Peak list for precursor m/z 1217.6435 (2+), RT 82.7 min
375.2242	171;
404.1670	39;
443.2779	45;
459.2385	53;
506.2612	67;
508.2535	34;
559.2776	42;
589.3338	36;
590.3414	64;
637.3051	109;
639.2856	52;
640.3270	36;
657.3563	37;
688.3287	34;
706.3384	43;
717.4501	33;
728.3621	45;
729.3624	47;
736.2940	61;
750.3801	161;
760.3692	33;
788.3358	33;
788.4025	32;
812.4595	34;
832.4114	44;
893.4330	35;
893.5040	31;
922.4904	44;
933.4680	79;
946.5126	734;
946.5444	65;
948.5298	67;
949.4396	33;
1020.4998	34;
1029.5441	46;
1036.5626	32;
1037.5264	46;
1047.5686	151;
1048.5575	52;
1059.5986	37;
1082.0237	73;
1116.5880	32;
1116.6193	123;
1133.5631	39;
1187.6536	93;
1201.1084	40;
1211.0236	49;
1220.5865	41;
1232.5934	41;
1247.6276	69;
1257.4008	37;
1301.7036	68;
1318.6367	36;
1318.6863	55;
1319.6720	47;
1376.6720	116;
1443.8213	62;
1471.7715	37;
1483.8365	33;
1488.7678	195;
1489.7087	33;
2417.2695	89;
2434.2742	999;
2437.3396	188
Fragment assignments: 375.2242 = y3, 506.2612 = y4, 637.3051 = y5, 750.3801 = y6, 946.5126 = y8, 1059.5986 = y9, 1116.6193 = y10, 1187.6536 = y11, 1301.7036 = y12, 589.3338 = b5, 933.4680 = b8, 1247.6276 = b11, 1488.7678 = b14, 1037.5264 = y19-H2O²⁺, 2434.2742 = precursor
Hits: {"TIQVFSEQLSNAGIPVLMMDIK": "98%"}
Calculated mass: 2433.2648 Da; Mass error: +3.2 ppm; Explained intensity: 55%; Bonds covered: 11 of 21; Observed mass: 2433.272 Da

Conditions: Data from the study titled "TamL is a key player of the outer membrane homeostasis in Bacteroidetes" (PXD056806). The origin of the sample is Flavobacterium johnsoniae. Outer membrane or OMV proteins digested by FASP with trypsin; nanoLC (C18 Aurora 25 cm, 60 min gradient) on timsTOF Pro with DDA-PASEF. Conditions of this sample: medium: CYE medium. The protein sample was treated with trypsin for digestion. Instrument = timsTOF Pro.